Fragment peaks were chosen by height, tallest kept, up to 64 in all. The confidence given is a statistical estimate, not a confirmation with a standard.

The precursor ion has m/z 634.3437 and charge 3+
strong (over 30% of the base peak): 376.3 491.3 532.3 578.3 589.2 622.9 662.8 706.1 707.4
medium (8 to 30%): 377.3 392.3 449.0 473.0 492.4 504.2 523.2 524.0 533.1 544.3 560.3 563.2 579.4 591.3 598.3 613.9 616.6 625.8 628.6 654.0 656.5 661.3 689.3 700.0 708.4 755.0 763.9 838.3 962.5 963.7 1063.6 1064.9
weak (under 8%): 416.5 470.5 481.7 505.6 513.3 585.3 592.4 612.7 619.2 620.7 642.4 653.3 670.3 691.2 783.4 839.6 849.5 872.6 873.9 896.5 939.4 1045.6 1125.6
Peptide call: (tmt)-NIGFSTLTMESDK(tmt)
Match confidence: secure, 99%
Lower-ranked matches: none found
PTMs: a TMT 6/10/11-plex tag on the N-terminus and a TMT 6/10/11-plex tag on K13
Chemical formula: C77[13C]8H139N17[15N]2O27S
Share of listed intensity explained: 51%
Cleavages seen: 8 of 12
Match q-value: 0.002
Termini: one end was not made by the enzyme
Residues whose order the peaks leave open: N1-F4, S5-T6
Peak labels:
mz,ion
376.3,y1
377.3,y1 M+1
470.5,y6++
473.0,b7-H2O++
481.7,b7++
491.3,y2
492.4,y2 M+1
523.2,b8-H2O++
532.3,b8++
560.3,y3-H2O
578.3,y3
579.4,y3 M+1
598.3,b9++
620.7,y9++
628.6,p-H2O+++
653.3,b10-H2O++
661.3,b4
662.8,b10++
706.1,b11++
707.4,y4
708.4,y4 M+1
838.3,y5
849.5,b6
939.4,y6
962.5,b7
1045.6,b8-H2O
1063.6,b8

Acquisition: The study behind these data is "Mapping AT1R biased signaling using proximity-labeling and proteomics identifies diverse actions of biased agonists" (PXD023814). Sample species: Homo sapiens. Sample conditions: material: cells (streptavidin-enriched proximity-labeled proteins); genotype: doxycycline-inducible AT1R-APEX overexpression; extract: biotin-streptavidin enrichment; method: TMT multiplexed labeling, Orbitrap. Proteolytic enzyme: trypsin. Fragmentation by CID. MS2 resolution: low (0.5 m/z tolerance).